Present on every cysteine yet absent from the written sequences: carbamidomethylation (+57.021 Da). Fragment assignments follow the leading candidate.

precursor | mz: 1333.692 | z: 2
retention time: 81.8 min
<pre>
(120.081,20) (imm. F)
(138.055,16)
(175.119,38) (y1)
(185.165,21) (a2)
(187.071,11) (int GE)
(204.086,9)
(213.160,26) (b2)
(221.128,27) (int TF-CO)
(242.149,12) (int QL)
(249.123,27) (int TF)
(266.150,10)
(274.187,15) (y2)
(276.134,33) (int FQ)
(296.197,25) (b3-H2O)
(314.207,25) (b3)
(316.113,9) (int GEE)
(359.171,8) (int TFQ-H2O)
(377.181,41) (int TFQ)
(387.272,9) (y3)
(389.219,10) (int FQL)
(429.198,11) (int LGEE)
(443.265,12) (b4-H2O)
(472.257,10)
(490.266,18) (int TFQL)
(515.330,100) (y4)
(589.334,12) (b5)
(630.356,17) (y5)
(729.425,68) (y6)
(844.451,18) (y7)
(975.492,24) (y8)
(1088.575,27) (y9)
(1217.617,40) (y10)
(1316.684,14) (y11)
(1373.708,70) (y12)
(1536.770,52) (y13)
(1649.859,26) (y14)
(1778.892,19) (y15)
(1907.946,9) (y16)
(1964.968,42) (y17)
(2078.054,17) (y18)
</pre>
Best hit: LVTFQLGEELYGVEIMDVDQIVR
Probability correct: 0.99
Elemental formula: C120H192N28O38S; Share of listed intensity explained: 96%; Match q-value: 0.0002; Protein: Purine-binding chemotaxis protein (cheW-2, Q73MC0); Protein positions: 21-43; Protein's organism: Treponema denticola; Observed mass: 2665.369 Da; Order not shown by the fragments: L1-V2, F4-Q5

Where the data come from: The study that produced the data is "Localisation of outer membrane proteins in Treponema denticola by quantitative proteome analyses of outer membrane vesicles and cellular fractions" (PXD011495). The biological material was derived from Treponema denticola ATCC 35405. Sample details: strain: ATCC 35405. Protein cleavage by trypsin. MS instrument: Q Exactive.